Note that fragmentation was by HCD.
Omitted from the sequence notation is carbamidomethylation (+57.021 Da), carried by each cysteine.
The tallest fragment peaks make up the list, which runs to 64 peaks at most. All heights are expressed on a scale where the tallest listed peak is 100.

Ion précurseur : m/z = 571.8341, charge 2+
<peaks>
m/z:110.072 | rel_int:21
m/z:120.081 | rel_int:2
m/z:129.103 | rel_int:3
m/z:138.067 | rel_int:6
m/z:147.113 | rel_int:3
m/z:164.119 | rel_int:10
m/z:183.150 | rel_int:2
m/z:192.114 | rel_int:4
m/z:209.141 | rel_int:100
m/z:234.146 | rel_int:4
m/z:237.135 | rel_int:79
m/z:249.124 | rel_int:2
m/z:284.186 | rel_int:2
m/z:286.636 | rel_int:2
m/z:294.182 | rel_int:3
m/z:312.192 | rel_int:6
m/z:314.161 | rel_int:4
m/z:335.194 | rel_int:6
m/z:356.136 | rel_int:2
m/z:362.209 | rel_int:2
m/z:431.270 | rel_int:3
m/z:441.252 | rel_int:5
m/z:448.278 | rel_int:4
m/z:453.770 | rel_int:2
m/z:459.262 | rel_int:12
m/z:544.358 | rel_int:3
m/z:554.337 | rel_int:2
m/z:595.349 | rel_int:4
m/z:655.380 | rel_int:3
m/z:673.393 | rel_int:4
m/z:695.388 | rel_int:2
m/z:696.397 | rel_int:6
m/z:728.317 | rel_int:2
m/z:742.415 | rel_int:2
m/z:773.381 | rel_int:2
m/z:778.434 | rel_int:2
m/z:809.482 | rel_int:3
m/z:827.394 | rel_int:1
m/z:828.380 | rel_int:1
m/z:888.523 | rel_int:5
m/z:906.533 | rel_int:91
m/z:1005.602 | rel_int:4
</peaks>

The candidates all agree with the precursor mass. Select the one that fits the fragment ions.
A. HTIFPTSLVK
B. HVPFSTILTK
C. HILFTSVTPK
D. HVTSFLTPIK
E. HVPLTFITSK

E, HVPLTFITSK.

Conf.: high, 99%
Interpreted peaks: 110.07: imm H; 120.08: imm F; 129.10: y_1-H2O; 147.11: y_1; 209.14: a_2; 234.15: y_2; 237.14: b_2; 249.12: internal TF; 294.18: internal PLT-H2O; 312.19: internal PLT; 335.19: y_3; 362.21: internal LTF; 448.28: y_4; 453.77: y_8++; 459.26: internal PLTF; 595.35: y_5; 673.39: internal PLTFIT; 695.39: b_6; 696.40: y_6; 809.48: y_7; 888.52: y_8-H2O; 906.53: y_8; 1005.60: y_9